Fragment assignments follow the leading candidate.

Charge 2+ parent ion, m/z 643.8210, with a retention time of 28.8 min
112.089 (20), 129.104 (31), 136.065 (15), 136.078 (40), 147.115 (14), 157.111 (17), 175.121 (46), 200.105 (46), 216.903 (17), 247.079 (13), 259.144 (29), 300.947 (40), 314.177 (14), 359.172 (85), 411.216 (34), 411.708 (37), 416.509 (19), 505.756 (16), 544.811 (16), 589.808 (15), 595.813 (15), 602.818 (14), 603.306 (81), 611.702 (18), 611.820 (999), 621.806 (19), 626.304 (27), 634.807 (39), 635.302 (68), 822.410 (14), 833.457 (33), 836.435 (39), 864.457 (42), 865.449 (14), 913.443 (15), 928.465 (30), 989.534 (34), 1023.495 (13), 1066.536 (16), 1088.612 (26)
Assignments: 175.121 (y1) | 928.465 (y8) | 359.172 (b3) | 259.144 (y2-NH3) | 864.457 (y8-CH4SO) | 634.807 (precursor-H2O++) | 635.302 (precursor-NH3++) | 136.078 (imm. Y)
Matches: {"RSDGATLYM(ox)TR": 0.60}

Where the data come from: Conditions of this sample: material: bacterial cells; medium: meat simulation medium; time: exponential growth phase. Proteins were digested with trypsin. Instrument = Q Exactive HF-X; fragmentation = HCD.